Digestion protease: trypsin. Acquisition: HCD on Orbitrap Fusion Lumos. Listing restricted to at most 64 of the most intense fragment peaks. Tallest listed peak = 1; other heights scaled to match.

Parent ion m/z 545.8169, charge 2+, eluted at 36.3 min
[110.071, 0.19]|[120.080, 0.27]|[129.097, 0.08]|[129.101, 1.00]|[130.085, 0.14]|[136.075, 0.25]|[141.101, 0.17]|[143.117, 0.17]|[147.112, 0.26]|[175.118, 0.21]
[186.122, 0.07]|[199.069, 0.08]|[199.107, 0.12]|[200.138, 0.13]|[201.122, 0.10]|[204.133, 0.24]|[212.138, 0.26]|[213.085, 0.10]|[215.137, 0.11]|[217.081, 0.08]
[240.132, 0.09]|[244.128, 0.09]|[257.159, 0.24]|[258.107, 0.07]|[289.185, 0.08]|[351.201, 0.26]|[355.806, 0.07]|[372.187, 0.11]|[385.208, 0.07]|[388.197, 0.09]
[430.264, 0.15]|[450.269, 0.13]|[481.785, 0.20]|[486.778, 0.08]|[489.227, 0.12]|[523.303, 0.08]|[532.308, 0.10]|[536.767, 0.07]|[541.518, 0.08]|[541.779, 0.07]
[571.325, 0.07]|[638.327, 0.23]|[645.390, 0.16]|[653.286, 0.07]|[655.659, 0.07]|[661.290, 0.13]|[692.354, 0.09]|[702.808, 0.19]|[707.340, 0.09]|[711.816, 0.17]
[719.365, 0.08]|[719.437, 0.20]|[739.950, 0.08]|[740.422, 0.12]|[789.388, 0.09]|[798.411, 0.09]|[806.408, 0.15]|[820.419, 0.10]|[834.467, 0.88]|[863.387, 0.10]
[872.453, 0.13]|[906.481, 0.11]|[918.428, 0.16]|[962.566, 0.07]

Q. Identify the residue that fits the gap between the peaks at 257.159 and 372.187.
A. Delta = 115.028; match: aspartate (D) (residue mass 115.027).

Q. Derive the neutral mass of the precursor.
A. In daltons, 1089.619, from (m/z − 1.00728) × 2.

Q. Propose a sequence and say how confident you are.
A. (cam)-AKDGLVVFGK (confidence 0.85)

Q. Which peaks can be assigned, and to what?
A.
120.080: immonium F
129.101: y1-H2O
130.085: y1-NH3
147.112: y1
186.122: y2-H2O
204.133: y2
240.132: b2-NH3
257.159: b2
351.201: y3
372.187: b3
385.208: DGLV internal
450.269: y4
481.785: y9++
532.308: y5-NH3
645.390: y6-NH3
719.437: y7
740.422: b7
834.467: y8
962.566: y9

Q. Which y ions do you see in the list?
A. y1, y2, y3, y4, y7, y8 and y9.

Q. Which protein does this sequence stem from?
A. Secernin-1 (SCRN1, Q12765), residues 17 to 26.

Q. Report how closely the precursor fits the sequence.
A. The error is +0.9 ppm relative to the theoretical m/z of 545.8164.